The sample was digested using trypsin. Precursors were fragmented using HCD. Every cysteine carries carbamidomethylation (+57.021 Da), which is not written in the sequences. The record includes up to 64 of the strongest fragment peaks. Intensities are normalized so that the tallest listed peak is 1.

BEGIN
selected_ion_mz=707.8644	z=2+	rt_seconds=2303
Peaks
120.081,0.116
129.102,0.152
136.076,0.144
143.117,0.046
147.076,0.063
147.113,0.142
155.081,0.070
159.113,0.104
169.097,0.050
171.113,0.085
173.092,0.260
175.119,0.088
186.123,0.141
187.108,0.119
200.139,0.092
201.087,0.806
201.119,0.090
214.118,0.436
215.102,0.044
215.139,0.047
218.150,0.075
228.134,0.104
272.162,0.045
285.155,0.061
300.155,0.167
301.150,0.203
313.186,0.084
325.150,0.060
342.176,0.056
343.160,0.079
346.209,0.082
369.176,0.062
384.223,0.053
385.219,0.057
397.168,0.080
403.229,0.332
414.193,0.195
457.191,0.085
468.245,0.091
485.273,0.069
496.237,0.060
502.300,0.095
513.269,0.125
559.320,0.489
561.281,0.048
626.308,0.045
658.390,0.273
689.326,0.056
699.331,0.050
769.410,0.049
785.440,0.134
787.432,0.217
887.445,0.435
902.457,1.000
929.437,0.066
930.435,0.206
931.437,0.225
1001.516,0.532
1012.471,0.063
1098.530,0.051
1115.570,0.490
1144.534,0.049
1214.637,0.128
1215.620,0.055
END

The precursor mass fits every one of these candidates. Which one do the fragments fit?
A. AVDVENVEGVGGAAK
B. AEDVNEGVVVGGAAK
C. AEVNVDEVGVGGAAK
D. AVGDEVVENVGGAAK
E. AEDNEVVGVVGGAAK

Best fit: C
Totals of matched b and y ions: 8 for A, 7 for B, 14 for C, 8 for D and 8 for E.

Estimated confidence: 99%
What each peak is: [(902.457, "y(10)"), (201.087, "b(2)"), (1115.570, "y(12)"), (559.320, "y(7)"), (214.118, "int(VN)"), (403.229, "y(5)"), (658.390, "y(8)"), (173.092, "a(2)"), (787.432, "y(9)"), (300.155, "b(3)"), (129.102, "y(1)-H2O"), (147.113, "y(1)"), (186.123, "int(VN-CO)"), (1214.637, "y(13)"), (513.269, "b(5)"), (187.108, "int(VD-CO)"), (502.300, "y(6)"), (200.139, "y(2)-H2O"), (313.186, "int(VNV)"), (346.209, "y(4)"), (397.168, "b(4)-NH3"), (343.160, "int(EVN)"), (218.150, "y(2)"), (485.273, "y(6)-NH3"), (285.155, "int(VGGA)"), (496.237, "b(5)-NH3"), (325.150, "int(EVN-H2O)"), (272.162, "a(3)"), (215.102, "int(VD)")]